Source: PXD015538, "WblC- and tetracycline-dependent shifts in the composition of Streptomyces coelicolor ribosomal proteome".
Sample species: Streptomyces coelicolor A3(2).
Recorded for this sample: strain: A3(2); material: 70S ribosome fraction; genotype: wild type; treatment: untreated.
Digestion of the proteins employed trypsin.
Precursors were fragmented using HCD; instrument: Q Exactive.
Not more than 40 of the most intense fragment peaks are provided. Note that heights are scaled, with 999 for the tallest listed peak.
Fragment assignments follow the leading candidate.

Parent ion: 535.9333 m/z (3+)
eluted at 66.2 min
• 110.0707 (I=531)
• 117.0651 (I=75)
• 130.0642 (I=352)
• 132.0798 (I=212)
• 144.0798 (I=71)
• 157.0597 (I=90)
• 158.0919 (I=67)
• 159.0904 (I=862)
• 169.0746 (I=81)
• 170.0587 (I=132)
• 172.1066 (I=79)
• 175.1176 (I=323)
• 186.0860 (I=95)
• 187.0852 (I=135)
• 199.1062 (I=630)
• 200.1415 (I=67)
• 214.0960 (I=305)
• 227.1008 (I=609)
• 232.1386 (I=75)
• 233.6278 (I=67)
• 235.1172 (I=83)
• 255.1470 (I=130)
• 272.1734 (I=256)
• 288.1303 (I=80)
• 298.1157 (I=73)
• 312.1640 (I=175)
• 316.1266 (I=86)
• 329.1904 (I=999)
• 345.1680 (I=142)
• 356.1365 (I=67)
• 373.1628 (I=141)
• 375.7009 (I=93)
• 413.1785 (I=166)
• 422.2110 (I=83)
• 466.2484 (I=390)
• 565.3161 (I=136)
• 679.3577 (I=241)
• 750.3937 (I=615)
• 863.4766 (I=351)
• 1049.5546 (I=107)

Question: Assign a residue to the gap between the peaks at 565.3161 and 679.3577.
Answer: The residue matching the gap of 114.0416 is asparagine (N), residue mass 114.0429.

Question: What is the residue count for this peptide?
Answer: The peptide is 14 residues long.

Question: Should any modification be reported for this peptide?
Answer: No, there is none to report.

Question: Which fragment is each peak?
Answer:
* 175.12 = y1
* 232.14 = y2
* 329.19 = y3
* 466.25 = y4
* 233.63 = y4^2
* 565.32 = y5
* 679.36 = y6
* 750.39 = y7
* 375.70 = y7^2
* 863.48 = y8
* 1049.55 = y9
* 158.09 = y1-NH3
* 312.16 = y3-NH3
* 117.07 = a2
* 186.09 = internal-AN
* 199.11 = internal-PE-CO
* 227.10 = internal-PE
* 235.12 = internal-HP
* 288.13 = internal-EW-CO
* 298.12 = internal-EW-H2O
* 316.13 = internal-EW
* 345.17 = internal-WW-CO
* 373.16 = internal-WW
* 413.18 = internal-PEW
* 422.21 = internal-ANVH
* 110.07 = imm(H)
* 159.09 = imm(W)

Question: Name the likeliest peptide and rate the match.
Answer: GSPEWWIANVHPGR
Conf.: 0.99

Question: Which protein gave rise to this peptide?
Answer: Large ribosomal subunit protein uL16 (rplP, Q9L0D3), residues 88 to 101.

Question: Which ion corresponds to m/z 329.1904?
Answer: Peak m/z 329.1904 -> y3: the last 3 residues (PGR), charge 1+.

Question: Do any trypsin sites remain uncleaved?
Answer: There are none.

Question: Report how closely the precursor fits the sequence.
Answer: The error is -4.2 ppm relative to the theoretical m/z of 535.9355.